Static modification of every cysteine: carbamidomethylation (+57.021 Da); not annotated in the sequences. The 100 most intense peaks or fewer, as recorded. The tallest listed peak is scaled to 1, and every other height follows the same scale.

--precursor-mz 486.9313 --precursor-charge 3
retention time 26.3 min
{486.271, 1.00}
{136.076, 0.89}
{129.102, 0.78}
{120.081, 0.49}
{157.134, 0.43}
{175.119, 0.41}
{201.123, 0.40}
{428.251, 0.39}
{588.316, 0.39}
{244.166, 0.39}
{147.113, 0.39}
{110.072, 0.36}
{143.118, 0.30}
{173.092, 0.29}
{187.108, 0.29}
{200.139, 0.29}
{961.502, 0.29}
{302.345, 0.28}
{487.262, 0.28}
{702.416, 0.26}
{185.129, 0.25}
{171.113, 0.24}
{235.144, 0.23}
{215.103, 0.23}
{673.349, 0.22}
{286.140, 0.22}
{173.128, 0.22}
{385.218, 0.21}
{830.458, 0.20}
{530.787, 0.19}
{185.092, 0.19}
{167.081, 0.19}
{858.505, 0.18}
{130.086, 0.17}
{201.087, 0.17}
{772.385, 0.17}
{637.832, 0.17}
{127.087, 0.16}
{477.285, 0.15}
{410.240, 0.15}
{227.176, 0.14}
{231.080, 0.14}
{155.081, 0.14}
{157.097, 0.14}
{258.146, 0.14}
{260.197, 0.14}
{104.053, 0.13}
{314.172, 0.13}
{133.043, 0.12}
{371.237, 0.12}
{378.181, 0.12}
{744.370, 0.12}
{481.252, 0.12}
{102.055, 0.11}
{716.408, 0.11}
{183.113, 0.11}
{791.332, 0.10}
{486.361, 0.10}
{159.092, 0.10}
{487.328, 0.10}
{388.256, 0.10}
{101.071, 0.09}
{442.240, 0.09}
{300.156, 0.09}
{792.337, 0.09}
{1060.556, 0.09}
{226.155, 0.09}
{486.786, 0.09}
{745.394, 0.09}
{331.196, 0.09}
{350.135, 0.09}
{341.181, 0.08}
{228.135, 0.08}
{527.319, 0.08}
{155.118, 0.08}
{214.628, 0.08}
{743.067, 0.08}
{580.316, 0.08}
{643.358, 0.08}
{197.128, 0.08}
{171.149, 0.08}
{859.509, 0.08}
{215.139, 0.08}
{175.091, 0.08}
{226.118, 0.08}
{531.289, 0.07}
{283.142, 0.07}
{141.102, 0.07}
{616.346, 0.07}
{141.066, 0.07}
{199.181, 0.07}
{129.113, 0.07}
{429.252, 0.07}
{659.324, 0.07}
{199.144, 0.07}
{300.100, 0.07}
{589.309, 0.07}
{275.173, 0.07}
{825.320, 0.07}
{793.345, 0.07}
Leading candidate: IADVVMNKPICAK, 0.99
PTMs: only the fixed ones
Chemical formula: C63H111N17O18S2
Precursor mass error: -0.9 ppm
Bond coverage: 10 of 12
Precursor neutral mass: 1457.772 Da
Labelled peaks: 147.113 is y1 | 378.181 is y3 | 588.316 is y5 | 716.408 is y6 | 830.458 is y7 | 961.502 is y8 | 481.252 is y8^2 | 1060.556 is y9 | 530.787 is y9^2 | 580.316 is y10^2 | 637.832 is y11^2 | 673.349 is y12^2 | 185.129 is b2 | 300.156 is b3 | 129.102 is y1-18 | 130.086 is y1-17 | 200.139 is y2-18 | 201.123 is y2-17 | 157.134 is a2 | 286.140 is int. ADV | 314.172 is int. DVV | 104.053 is imm M | 133.043 is imm C(cam) | 531.289 is y9^2 isotope

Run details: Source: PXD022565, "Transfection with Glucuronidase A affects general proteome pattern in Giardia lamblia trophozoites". Material from Giardia duodenalis assemblage B was analysed. Experimental condition: strain: WBC6; material: trophozoites; genotype: wild type (untransfected); medium: modified TYI-S-33. Protein digestion was performed with trypsin. How were the spectra acquired? On Q Exactive HF, using HCD.